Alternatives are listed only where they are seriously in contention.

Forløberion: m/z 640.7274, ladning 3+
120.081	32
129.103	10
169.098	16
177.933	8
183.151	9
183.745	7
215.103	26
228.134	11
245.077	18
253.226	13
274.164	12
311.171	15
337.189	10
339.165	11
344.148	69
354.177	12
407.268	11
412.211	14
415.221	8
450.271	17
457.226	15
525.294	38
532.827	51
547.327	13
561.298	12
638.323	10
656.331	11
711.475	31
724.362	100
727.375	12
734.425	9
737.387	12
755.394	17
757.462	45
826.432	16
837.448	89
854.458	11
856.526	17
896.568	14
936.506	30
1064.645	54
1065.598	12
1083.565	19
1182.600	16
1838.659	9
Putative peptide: IPPAAPPIVPAGQPAVLLAK, probability 90%
Mods: none
Formula: C92H154N22O22
Monoisotopic mass: 1919.1608 Da
Share of listed intensity explained: 30%
Backbone bonds with an ion: 6 of 19
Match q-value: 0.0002
Neutral mass: 1919.160 Da
Residues whose order the peaks leave open: I1-A5, P7-I8, P10-A11, G12-Q13, P14-K20
Assigned peaks: y(1)-H2O (129.103); a(2) (183.151); internal-PPAA (337.189); internal-PAGQ (354.177); internal-PPIV (407.268); b(5) (450.271); y(11)++ (532.827); b(6) (547.327); y(7) (711.475); b(8) (757.462); b(9) (856.526); y(9) (896.568); y(11) (1064.645)

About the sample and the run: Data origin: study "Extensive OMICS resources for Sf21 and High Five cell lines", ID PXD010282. Species listed for the study: Spodoptera frugiperda and Trichoplusia ni. Sample conditions: strain: High Five; material: cells; extract: tryptic peptides, high pH reversed-phase prefractionated; method: MaxQuant Andromeda peak list, HCD FTMS. The sample was digested using trypsin. Note that fragments of known charge are reported as if singly charged.